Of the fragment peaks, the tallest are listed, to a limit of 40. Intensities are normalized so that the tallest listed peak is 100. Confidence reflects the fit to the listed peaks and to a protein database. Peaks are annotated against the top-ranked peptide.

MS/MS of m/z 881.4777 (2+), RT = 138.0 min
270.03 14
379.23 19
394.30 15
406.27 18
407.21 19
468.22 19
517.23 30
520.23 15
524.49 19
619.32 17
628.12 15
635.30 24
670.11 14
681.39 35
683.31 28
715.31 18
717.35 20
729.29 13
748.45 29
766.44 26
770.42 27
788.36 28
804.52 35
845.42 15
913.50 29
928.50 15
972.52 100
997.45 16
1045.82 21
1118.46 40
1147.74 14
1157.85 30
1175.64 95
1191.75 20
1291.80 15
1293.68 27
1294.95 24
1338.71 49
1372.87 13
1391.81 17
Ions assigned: {"y5": 517.23, "y8": 804.52, "y12": 1118.46, "y13": 1175.64, "y14": 1338.71, "y14 2+": 670.11, "b4-H2O": 406.27, "b4-NH3": 407.21, "b7-H2O": 683.31, "b11-H2O": 997.45}
Best hit: QPVVYGGGTVGVMGELAK 90%
Mods: none; Formula: C78H128N20O24S; Calculated mass: 1760.9131 Da; Bond coverage: 5 of 17; Source protein: Ysine decarboxylase-like protein (CGC20_37650, A0A3Q8IDZ9); Protein positions: 160-177; Organism: Leishmania donovani; Precursor neutral mass: 1760.941 Da; Order not shown by the fragments: Q1-V4, G7-V10, G11-M13, G14-K18

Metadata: Sample source (organism): Leishmania donovani. Conditions of this sample: strain: HU3; material: promastigote cells; time: mid-logarithmic growth phase; medium: RPMI with 10% fetal bovine serum and hemin. Proteins were cut into peptides with trypsin. Instrument of acquisition: LTQ Orbitrap Velos. Expect fragment mass errors of up to 0.5 m/z.